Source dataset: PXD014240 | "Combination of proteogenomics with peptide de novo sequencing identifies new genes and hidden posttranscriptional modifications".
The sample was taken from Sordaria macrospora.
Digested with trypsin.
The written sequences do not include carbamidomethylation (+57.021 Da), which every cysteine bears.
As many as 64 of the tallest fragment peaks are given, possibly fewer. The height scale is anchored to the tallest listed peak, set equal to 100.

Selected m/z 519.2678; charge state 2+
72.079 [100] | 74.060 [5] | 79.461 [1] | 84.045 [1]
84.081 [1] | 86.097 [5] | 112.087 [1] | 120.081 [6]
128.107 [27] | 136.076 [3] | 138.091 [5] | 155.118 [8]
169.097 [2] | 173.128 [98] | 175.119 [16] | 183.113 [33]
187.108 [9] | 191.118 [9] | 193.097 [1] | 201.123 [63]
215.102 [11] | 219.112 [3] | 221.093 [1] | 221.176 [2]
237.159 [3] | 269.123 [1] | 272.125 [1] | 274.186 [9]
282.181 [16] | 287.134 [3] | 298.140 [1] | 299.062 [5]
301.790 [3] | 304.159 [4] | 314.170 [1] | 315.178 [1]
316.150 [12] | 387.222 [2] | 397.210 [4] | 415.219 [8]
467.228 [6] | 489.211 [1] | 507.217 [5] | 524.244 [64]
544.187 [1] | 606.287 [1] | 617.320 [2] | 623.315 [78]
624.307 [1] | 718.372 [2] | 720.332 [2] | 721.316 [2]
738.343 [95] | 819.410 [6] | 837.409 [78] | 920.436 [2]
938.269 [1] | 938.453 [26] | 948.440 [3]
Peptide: VTVDVGYER
Est. probability: 0.99
Mods: none; Calculated mass: 1036.5189 Da; Explained intensity: 88%; Cleavages seen: 8 of 8; From protein: Actin-related protein 3 (SMACR_02441, A0A8S8ZND9); Taxon: Sordaria macrospora; Precursor neutral mass: 1036.521 Da; Termini: one end was not made by the enzyme; Residues whose order the peaks leave open: none
Peaks accounted for:
72.079 [100] imm(V) | 74.060 [5] imm(T) | 79.461 [1] ? | 84.045 [1] imm(E-H2O)
84.081 [1] ? | 86.097 [5] ? | 112.087 [1] imm(R-NH3) | 120.081 [6] ?
128.107 [27] ? | 136.076 [3] imm(Y) | 138.091 [5] ? | 155.118 [8] ?
169.097 [2] ? | 173.128 [98] a2 | 175.119 [16] y1 | 183.113 [33] b2-H2O
187.108 [9] internal-VD-CO | 191.118 [9] ? | 193.097 [1] internal-GY-CO | 201.123 [63] b2
215.102 [11] internal-VD | 219.112 [3] ? | 221.093 [1] internal-GY | 221.176 [2] ?
237.159 [3] ? | 269.123 [1] ? | 272.125 [1] internal-DVG | 274.186 [9] ?
282.181 [16] b3-H2O | 287.134 [3] y2-NH3 | 298.140 [1] internal-TVD-H2O | 299.062 [5] ?
301.790 [3] ? | 304.159 [4] y2 | 314.170 [1] internal-VDV | 315.178 [1] ?
316.150 [12] internal-TVD | 387.222 [2] a4 | 397.210 [4] b4-H2O | 415.219 [8] b4
467.228 [6] y3 | 489.211 [1] ? | 507.217 [5] y4-NH3 | 524.244 [64] y4
544.187 [1] ? | 606.287 [1] y5-NH3 | 617.320 [2] ? | 623.315 [78] y5
624.307 [1] ? | 718.372 [2] ? | 720.332 [2] y6-H2O | 721.316 [2] y6-NH3
738.343 [95] y6 | 819.410 [6] y7-H2O | 837.409 [78] y7 | 920.436 [2] y8-H2O
938.269 [1] ? | 938.453 [26] y8 | 948.440 [3] ?